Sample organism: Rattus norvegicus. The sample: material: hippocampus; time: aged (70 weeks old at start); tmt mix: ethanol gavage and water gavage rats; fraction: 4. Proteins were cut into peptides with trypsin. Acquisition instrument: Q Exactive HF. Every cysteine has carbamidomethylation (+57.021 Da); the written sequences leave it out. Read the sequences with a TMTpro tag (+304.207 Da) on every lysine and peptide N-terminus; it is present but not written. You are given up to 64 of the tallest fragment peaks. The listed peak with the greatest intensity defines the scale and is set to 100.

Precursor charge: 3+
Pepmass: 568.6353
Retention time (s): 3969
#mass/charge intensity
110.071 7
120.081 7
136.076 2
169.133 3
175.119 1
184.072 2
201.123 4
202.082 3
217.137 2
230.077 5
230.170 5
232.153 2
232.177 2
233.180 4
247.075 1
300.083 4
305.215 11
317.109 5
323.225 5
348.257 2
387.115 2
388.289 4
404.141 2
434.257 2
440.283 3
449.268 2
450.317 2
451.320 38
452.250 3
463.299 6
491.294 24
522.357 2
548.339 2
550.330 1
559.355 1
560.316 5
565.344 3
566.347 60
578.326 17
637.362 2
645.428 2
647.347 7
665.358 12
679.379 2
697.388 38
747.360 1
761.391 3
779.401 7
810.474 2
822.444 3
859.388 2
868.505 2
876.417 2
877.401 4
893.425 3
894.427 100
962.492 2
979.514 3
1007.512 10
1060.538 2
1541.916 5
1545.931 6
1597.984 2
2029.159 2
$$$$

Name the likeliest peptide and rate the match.
#1 WSSNDLMDK: confident, 99%

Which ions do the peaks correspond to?
184.072 (internal SN-H2O); 202.082 (internal SN); 230.077 (internal ND); 247.075 (internal MD); 305.215 (tag ion); 317.109 (internal SND); 404.141 (internal SSND); 451.320 (y1); 463.299 (a1); 491.294 (b1); 548.339 (y2-H2O); 550.330 (a2); 560.316 (b2-H2O); 566.347 (y2); 578.326 (b2); 637.362 (a3); 647.347 (b3-H2O); 665.358 (b3); 679.379 (y3-H2O); 697.388 (y3); 761.391 (b4-H2O); 779.401 (b4); 810.474 (y4); 876.417 (b5-H2O); 877.401 (b5-NH3); 894.427 (b5); 979.514 (a6); 1007.512 (b6)